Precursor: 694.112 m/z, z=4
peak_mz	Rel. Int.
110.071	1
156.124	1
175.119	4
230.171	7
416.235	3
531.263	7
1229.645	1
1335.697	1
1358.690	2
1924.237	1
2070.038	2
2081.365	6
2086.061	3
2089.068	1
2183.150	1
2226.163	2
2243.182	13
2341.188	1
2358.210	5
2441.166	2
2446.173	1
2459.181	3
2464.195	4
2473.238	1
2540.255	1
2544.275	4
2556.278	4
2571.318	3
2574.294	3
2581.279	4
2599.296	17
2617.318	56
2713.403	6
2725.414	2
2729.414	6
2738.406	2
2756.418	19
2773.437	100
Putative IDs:
1. [+229.1629]-ADDLGK[+229.1629]GGNEESTK[+229.1629]TGNAGSR + a sodium ion in place of a proton (+21.982 Da) (site open) (prob. 40%)
Peak assignments: 2773.44 (prec); 2243.18 (y18); 531.26 (b3); 230.17 (tag ion); 2358.21 (y19); 175.12 (y1); 416.24 (b2); 2226.16 (y18-17); 1358.69 (y11); 2473.24 (y20); 2341.19 (y19-17)

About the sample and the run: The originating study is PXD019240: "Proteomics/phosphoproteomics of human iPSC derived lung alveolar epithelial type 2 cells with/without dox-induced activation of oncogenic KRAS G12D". The biological material was derived from Homo sapiens. Sample details: strain: iPSC line with NKX2-1 GFP and SFTPC tdTomato reporters; material: iPSC-derived alveolar epithelial type 2 cells; genotype: doxycycline-inducible KRAS G12D in AAVS1; extract: whole proteome; tmt mix: doxycycline vs vehicle. Proteins were subjected to digestion with trypsin. Instrument used: Q Exactive HF-X. These are deconvoluted peaks, so an ion of higher charge, the precursor included, can appear at its 1+ m/z.